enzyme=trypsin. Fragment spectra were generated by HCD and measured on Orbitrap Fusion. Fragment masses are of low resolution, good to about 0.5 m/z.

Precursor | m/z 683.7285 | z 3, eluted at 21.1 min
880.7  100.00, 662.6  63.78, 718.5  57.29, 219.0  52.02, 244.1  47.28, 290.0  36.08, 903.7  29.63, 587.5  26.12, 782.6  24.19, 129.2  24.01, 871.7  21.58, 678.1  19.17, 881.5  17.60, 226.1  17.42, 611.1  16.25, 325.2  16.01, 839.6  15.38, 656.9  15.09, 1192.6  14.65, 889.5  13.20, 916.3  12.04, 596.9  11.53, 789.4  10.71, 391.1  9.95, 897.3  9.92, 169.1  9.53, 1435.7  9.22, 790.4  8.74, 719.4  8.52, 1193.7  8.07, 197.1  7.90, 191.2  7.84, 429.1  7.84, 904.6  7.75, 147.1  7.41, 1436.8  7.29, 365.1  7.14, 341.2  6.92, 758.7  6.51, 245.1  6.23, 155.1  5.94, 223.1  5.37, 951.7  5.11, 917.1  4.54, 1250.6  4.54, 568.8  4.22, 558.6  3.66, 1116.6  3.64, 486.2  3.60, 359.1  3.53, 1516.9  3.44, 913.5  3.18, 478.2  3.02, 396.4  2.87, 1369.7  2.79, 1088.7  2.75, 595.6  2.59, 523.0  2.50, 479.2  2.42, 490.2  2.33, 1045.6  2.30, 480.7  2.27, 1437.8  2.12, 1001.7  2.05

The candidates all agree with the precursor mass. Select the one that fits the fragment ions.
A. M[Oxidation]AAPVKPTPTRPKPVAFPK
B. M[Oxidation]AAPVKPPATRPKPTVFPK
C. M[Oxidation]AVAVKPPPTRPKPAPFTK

The answer is B, M[Oxidation]AAPVKPPATRPKPTVFPK. Ion types: b and y; matched: 13 for A, 16 for B and 4 for C.

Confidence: very high, 99%
Fragment ions: 129.2 y1-18, 147.1 y1, 191.2 a2, 219.0 b2, 226.1 y2-18, 244.1 y2, 290.0 b3, 391.1 y3, 486.2 b5, 490.2 y4, 568.8 b11^2, 587.5 y16^3, 611.1 y17^3, 678.1 p-18^3, 718.5 y13^2, 782.6 y14^2, 871.7 y16-18^2, 880.7 y16^2, 903.7 b17^2, 913.5 y8, 916.3 y17^2, 951.7 y18^2, 1435.7 y13, 1436.8 y13 iso1